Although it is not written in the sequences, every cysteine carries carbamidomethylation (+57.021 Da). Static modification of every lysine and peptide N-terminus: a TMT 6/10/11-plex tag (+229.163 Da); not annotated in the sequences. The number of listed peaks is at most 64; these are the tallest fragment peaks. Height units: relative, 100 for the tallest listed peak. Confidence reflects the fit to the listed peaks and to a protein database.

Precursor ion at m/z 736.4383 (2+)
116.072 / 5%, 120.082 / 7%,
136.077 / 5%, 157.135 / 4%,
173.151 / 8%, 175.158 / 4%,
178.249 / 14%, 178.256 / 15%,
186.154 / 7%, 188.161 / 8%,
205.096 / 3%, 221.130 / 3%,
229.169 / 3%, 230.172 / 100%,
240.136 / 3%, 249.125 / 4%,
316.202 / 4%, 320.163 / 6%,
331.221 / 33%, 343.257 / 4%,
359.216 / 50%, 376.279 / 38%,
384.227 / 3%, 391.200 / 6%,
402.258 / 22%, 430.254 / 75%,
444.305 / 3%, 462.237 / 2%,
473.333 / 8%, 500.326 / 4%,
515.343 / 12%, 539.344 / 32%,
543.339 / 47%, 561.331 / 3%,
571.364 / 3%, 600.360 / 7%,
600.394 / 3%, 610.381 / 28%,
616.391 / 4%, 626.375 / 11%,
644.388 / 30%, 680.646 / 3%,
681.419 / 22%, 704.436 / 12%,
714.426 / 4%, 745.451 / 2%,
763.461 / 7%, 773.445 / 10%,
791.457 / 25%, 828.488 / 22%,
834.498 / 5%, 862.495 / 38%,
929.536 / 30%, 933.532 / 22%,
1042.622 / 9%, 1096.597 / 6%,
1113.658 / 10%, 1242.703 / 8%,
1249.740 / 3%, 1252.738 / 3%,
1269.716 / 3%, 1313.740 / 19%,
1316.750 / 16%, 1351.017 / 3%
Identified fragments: y1 +K at 376.28; y2 +Y at 539.34; y3 +A at 610.38; y4 +A at 681.42; y5 +F at 828.49; y6 +T at 929.54; y7 +I at 1042.62; y8 +A at 1113.66; b1 +E at 359.22; b2 +A at 430.25; b3 +I at 543.34; b4 +T at 644.39; b5 +F at 791.46; b6 +A at 862.50; b7 +A at 933.53; b8 +Y at 1096.60; b4-H2O at 626.38; b5-H2O at 773.45; a1 at 331.22; a2 at 402.26; a3 at 515.34; a4 at 616.39; a5 at 763.46; a6 at 834.50; TF-CO internal at 221.13; TF internal at 249.13; TFA internal at 320.16; TFAA internal at 391.20; imm. F at 120.08; imm. Y at 136.08; whole tag at 230.17
Peptide: EAITFAAYK - very strong
Calculated monoisotopic mass: 1470.8488 Da; Mass error: +9.0 ppm; Backbone bonds with an ion: 8 of 8; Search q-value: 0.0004; Organism: Desulfitobacterium hafniense

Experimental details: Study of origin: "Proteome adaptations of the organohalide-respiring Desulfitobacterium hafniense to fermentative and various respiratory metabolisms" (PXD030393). The sample was obtained from Desulfitobacterium hafniense DCB-2. Peptides were produced with trypsin as the protease. Mass spectrometer: Orbitrap Fusion Lumos. Fragmentation method: HCD.